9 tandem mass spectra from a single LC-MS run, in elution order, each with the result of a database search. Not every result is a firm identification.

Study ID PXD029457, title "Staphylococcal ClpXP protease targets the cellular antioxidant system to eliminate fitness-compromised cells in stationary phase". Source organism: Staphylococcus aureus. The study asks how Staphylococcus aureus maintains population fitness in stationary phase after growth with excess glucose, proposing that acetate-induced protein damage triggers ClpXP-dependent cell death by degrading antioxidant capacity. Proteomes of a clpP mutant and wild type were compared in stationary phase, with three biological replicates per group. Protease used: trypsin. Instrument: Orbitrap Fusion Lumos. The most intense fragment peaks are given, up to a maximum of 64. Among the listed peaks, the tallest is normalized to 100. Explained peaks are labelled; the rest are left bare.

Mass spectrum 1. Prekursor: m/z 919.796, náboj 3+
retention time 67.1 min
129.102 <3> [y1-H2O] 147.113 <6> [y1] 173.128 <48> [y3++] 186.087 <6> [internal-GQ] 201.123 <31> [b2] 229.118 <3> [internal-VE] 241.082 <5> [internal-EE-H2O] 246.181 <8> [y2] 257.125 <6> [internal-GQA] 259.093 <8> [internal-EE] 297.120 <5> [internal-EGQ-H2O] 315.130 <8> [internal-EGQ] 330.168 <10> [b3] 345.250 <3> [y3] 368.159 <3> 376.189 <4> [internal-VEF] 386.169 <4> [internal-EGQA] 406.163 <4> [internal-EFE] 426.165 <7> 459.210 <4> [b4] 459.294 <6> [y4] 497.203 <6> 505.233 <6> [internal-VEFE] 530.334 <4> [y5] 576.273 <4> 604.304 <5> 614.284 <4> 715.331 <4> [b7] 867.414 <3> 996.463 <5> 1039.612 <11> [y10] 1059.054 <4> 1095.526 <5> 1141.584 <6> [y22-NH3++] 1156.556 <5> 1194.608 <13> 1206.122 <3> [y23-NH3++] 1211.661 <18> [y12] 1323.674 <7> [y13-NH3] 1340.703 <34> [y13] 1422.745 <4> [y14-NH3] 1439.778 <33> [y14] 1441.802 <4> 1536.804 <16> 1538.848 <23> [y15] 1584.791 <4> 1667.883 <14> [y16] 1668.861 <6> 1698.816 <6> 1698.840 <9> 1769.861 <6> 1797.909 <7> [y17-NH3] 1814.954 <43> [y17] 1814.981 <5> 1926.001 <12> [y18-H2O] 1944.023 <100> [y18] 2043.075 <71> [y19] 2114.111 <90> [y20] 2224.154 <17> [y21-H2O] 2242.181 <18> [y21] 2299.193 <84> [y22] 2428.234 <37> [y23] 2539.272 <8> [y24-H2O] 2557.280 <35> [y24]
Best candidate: SLEEGQAVEFEVVEGDRGPQAANVVK (very strong)
Matched intensity: 88%; Protein: Cold shock protein CspA (cspA, Q7A2R8); Position in protein: 40-65; Precursor neutral mass: 2756.366 Da; Residues whose order the peaks leave open: S1-L2, G15-D16, R17-A21

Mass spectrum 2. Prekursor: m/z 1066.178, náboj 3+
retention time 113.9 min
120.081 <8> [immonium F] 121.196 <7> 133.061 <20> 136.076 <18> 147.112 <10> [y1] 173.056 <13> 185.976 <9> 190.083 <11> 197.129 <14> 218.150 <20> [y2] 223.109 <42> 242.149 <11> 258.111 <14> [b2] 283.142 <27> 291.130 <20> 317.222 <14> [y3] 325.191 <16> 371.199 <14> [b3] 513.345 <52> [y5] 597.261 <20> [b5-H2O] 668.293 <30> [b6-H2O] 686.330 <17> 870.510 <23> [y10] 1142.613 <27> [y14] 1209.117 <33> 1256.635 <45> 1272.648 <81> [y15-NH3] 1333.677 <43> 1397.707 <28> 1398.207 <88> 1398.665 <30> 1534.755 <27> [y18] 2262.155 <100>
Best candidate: EQIEDAIQGADM(+15.99)VFVTSGM(+15.99)GGGTGTGAAPVVAK (strong)
Matched intensity: 36%; Precursor neutral mass: 3195.512 Da; Residues whose order the peaks leave open: E1-Q2, E4-V15, T16-M19, G20-T23, G24-A28, P29-V30

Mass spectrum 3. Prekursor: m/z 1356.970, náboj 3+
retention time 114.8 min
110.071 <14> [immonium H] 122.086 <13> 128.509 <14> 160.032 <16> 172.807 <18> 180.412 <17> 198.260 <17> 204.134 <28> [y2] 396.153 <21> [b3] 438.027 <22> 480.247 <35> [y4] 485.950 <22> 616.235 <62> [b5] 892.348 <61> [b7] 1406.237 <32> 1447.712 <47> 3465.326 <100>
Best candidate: EEHGYFEPQQFENPANPEVHELTTGPELLQQFEGK (weak)
Precursor neutral mass: 4067.888 Da

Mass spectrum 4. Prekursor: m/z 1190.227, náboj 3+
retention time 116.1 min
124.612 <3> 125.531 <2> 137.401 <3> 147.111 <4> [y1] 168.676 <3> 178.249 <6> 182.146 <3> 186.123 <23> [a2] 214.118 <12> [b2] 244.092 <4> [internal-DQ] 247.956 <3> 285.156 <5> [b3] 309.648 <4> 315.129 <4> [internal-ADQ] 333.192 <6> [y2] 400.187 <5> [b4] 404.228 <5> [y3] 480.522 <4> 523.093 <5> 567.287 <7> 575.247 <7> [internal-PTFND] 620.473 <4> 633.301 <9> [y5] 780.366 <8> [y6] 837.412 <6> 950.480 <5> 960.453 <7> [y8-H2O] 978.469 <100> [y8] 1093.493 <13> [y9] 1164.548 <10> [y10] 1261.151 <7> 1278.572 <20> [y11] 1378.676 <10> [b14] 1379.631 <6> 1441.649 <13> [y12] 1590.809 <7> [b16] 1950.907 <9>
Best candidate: NVADQIGATTHVGNVLSSDTFYNADPTFNDAWK (strong)
Matched intensity: 77%; Protein: Purine nucleoside phosphorylase DeoD-type (deoD, A0AAX2YWX1); Position in protein: 142-174; Precursor neutral mass: 3567.659 Da; Residues whose order the peaks leave open: N1-V2, Q5-N14, V15-L16, S17-F21, P26-T27, N29-D30

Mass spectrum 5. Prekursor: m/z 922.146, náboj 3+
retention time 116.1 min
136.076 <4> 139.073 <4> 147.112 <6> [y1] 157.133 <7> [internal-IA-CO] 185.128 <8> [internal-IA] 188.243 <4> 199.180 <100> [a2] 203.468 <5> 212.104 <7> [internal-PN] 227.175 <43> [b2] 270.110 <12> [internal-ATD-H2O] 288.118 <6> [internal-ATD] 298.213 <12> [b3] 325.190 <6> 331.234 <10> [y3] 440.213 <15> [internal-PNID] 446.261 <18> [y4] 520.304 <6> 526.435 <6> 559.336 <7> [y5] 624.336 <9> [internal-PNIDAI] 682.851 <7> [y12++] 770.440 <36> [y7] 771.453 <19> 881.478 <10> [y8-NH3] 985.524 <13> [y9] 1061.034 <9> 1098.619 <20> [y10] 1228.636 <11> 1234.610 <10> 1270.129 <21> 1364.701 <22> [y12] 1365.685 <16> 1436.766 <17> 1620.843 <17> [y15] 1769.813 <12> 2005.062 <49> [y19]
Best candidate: LIATDMDGTLLNAAHEISQPNIDAIK (strong)
Matched intensity: 74%; Precursor neutral mass: 2763.416 Da; Residues whose order the peaks leave open: T4-D7, G8-L11, N12-A14, H15-E16, S18-Q19, P20-N21, A24-I25

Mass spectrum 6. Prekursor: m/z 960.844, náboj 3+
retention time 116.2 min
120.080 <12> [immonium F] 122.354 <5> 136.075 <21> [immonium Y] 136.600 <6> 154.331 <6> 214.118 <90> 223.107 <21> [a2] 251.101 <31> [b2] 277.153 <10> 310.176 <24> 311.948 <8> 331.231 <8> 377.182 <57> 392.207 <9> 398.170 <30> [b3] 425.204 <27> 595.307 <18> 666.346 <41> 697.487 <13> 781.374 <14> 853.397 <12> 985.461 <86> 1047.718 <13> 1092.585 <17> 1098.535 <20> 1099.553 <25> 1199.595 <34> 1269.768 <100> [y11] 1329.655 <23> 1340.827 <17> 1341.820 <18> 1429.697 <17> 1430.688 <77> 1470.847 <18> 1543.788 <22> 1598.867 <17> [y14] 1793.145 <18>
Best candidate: SYFILTDSGGIQEEAPSFNKPVLVLR (weak)
Precursor neutral mass: 2879.510 Da
Likely also present: VNYLTETLGFDAGIDYK/2 at m/z 959.98, with 214.118 [b2] | 310.176 [y2] | 377.182 [b3] | 425.204 [y3] | 595.307 [y5] | 666.346 [y6] | 781.374 [y7] | 985.461 [y9] | 1199.595 [y11]

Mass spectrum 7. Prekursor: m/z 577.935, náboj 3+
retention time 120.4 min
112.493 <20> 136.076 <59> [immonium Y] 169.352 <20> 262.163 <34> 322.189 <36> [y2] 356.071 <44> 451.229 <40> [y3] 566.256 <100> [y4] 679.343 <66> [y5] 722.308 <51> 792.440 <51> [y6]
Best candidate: GETM(+15.99)NLYDIIDEFR (strong)
Matched intensity: 68%; Protein: Probable DNA-directed RNA polymerase subunit delta (rpoE, P66714); Position in protein: 28-41; Precursor neutral mass: 1730.783 Da; Residues whose order the peaks leave open: G1-D8, F13-R14

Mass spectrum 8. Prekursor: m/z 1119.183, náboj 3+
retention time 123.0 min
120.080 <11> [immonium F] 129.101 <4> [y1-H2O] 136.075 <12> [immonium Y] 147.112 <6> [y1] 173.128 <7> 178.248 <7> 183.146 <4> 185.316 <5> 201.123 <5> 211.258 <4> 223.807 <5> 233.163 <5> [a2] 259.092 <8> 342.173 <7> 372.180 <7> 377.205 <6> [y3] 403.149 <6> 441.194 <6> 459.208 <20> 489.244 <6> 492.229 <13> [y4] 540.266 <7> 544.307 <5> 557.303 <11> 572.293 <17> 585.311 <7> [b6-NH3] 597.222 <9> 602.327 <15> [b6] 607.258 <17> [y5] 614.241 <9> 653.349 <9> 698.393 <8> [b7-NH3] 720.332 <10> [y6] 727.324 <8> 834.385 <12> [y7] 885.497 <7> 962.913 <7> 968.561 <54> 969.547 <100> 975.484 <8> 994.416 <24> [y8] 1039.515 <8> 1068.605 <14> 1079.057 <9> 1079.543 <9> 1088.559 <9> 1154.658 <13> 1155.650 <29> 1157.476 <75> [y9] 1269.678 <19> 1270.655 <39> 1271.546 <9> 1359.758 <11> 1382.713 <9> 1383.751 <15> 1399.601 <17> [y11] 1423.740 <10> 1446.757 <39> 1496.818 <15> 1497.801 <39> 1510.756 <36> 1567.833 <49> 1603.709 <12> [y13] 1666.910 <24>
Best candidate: LFGANVILSQSGYTGEDGFEIYC(+57.02)NIDDTEK (strong)
Matched intensity: 25%; Protein: Aminomethyltransferase (gcvT, P64224); Position in protein: 181-210; Precursor neutral mass: 3354.527 Da; Residues whose order the peaks leave open: L1-V6, I7-D17, G18-F19, E20-I21, T28-E29

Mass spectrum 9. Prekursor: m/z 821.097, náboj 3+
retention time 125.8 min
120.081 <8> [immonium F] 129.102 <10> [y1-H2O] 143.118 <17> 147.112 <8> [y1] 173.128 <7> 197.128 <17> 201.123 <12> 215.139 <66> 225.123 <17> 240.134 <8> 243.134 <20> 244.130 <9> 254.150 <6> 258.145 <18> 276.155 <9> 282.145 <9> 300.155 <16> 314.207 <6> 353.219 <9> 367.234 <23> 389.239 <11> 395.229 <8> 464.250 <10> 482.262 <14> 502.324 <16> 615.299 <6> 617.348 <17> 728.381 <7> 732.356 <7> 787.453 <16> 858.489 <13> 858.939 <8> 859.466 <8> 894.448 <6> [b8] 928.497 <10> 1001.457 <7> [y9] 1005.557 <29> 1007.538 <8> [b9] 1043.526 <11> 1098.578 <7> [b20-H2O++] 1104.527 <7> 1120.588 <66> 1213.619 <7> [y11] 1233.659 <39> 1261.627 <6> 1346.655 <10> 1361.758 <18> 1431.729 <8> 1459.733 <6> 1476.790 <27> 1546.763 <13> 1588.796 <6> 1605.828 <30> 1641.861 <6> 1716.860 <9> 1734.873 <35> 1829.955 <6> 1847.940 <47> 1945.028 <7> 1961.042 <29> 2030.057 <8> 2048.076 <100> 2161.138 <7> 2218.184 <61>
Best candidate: AHPDVFNILLQVLDDGHLTDTK (weak)
Precursor neutral mass: 2460.269 Da